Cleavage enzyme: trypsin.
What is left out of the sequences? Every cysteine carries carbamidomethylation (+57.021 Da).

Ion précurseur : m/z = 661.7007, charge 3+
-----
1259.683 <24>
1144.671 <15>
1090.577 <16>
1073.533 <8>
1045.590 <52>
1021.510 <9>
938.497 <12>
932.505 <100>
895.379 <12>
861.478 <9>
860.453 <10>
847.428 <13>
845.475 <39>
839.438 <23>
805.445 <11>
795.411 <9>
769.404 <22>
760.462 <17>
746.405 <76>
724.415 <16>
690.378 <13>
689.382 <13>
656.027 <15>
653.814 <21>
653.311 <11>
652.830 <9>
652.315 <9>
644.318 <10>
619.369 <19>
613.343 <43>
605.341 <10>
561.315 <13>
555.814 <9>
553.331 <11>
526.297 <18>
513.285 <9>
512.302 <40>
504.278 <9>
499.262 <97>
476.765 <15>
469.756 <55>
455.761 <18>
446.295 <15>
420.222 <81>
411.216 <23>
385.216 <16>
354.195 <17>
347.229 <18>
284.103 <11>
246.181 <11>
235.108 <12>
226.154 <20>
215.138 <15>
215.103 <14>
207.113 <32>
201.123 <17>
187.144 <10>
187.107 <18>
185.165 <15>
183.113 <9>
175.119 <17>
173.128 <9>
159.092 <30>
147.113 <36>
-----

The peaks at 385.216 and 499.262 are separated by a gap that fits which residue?
The residue mass of asparagine (N) is 114.043, which matches the gap of 114.046.

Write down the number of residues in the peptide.
18 residues in total.

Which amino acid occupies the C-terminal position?
K = lysine.

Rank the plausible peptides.
RVENPKDVLSVGQDVTVK
Match confidence: 0.99

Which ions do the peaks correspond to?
{"147.113": "y_1", "246.181": "y_2", "347.229": "y_3", "446.295": "y_4", "689.382": "y_6", "746.405": "y_7", "845.475": "y_8", "932.505": "y_9", "1045.590": "y_10", "1259.683": "y_12", "385.216": "b_3", "499.262": "b_4", "724.415": "b_6", "839.438": "b_7", "420.222": "b_7++", "938.497": "b_8", "469.756": "b_8++", "526.297": "b_9++", "769.404": "b_14++", "215.138": "y_4-NH3++", "354.195": "b_6-NH3++", "411.216": "b_7-H2O++", "860.453": "b_16-H2O++", "656.027": "precursor-NH3+++", "173.128": "int(LS-CO)", "183.113": "int(LS-H2O)", "187.107": "int(SV)", "201.123": "int(LS)", "215.103": "int(DV)", "226.154": "int(PK)", "553.331": "int(PKDVL)"}

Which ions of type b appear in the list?
b3, b4, b6, b7, b8, b9 and b14.

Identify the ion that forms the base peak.
The peak at m/z 932.505 is assigned to y_9, which represents the last 9 residues (SVGQDVTVK), charge 1+.

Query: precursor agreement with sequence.
Error in ppm: +0.3 (calculated m/z 661.7005).